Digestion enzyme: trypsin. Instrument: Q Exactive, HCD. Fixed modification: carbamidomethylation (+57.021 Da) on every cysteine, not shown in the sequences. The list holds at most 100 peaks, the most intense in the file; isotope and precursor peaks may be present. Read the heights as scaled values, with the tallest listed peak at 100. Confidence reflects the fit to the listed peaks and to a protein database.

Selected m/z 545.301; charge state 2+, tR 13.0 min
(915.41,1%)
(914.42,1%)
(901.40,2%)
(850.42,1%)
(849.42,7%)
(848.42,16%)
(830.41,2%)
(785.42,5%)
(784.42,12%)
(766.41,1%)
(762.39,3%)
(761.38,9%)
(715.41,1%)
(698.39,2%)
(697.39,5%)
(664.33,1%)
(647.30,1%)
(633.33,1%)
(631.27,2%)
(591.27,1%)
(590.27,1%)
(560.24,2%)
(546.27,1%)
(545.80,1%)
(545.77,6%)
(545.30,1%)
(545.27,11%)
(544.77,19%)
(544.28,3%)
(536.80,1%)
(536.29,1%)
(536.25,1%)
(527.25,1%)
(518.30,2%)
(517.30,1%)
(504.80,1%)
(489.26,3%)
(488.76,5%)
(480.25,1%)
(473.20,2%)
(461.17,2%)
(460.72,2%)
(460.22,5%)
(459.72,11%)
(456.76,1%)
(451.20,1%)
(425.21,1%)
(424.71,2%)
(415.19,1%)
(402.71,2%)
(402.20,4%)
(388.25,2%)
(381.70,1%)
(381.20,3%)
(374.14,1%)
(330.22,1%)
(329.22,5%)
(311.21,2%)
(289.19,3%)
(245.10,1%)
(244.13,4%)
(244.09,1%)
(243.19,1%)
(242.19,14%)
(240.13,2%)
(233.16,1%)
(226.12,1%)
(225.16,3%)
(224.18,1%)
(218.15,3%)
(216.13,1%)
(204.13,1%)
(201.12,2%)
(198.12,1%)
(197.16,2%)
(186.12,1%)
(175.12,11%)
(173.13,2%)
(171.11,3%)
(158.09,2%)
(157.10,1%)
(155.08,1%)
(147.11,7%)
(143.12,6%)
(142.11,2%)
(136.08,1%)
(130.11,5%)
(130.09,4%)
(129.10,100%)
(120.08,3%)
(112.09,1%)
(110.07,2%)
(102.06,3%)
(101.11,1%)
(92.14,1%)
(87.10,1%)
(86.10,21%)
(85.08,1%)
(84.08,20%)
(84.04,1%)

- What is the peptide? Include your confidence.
  1. LKSPM[Oxidation]EVAAK [very high, 99%]

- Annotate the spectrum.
  y1-H2O+ at 129.10 | L/I immonium at 86.10 | K-NH3 immonium at 84.08 | y8+ at 848.42 | b2+ at 242.19 | y8-CH4SO+ at 784.42 | y7+ at 761.38 | y8+ isotope at 849.42 | y1+ at 147.11 | y7-CH4SO+ at 697.39 | b3+ at 329.22 | y1-H2O+ isotope at 130.11 | y9++ at 488.76 | KSPM[Oxidation] internal at 460.22 | y8-CH4SO+ isotope at 785.42 | y1-NH3+ at 130.09 | y2+ at 218.15 | E immonium at 102.06 | y7+ isotope at 762.39 | y7++ at 381.20 | y9++ isotope at 489.26 | b2-NH3+ at 225.16 | y3+ at 289.19 | b3-H2O+ at 311.21 | y7-CH4SO+ isotope at 698.39 | y8-H2O+ at 830.41 | y4+ at 388.25 | y2-NH3+ at 201.12 | SPM[Oxidation]E internal at 461.17 | y8++ at 424.71 | PM[Oxidation]EV internal at 473.20 | K immonium at 101.11 | y8+ 2nd isotope at 850.42 | E-H2O immonium at 84.04 | y7++ isotope at 381.70 | b2+ isotope at 243.19 | PM[Oxidation]E internal at 374.14 | y9-NH3++ at 480.25 | b2-H2O+ at 224.18 | L/I immonium isotope at 87.10 | parent++ isotope at 545.80 | y9-CH4SO++ at 456.76 | y8++ isotope at 425.21 | y5+ at 517.30 | K-NH3 immonium isotope at 85.08 | parent++ at 545.30 | y6+ at 664.33 | b3+ isotope at 330.22